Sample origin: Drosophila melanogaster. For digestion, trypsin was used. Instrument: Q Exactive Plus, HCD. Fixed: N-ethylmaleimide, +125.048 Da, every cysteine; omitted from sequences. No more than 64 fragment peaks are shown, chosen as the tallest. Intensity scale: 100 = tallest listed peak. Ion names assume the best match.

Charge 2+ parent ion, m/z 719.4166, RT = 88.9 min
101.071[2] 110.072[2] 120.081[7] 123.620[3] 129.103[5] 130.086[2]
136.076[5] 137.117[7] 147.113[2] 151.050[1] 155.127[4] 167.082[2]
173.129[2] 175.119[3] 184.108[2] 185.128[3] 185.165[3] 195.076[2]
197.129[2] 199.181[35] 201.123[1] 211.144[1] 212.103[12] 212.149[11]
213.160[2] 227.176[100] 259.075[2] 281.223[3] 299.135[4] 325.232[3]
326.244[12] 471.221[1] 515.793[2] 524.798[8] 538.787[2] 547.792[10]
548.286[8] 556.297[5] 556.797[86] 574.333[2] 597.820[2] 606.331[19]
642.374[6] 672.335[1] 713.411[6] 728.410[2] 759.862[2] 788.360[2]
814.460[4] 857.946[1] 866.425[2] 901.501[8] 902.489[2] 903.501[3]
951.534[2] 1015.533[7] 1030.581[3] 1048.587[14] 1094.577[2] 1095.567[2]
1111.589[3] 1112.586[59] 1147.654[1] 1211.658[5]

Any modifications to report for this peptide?
Yes, specifically oxidation on M10 and a heavy SILAC label on K14.

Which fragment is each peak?
155.127,y1
212.149,y2
325.232,y3
642.374,y6
713.411,y7
814.460,y8
1015.533,y10
1112.586,y11
556.797,y11++
1211.658,y12
606.331,y12++
227.176,b2
326.244,b3
137.117,y1-H2O
951.534,y10-CH4SO
1048.587,y11-CH4SO
1094.577,y11-H2O
524.798,y11-CH4SO++
547.792,y11-H2O++
548.286,y11-NH3++
1147.654,y12-CH4SO
574.333,y12-CH4SO++
597.820,y12-NH3++
199.181,a2
184.108,int(PN-CO)
185.165,int(LV-CO)
197.129,int(VP)
212.103,int(PN)
213.160,int(LV)
299.135,int(PNS)
471.221,int(PNSTA)

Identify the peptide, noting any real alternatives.
1. ILVPNSTAGM(ox)IIGK(+8) [99%]

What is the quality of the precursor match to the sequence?
The theoretical value, m/z 719.4149, yields a relative error of +2.4 ppm.

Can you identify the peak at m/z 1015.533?
The signal at m/z 1015.533 corresponds to y10, namely the last 10 residues (NSTAGMIIGK), charge 1+.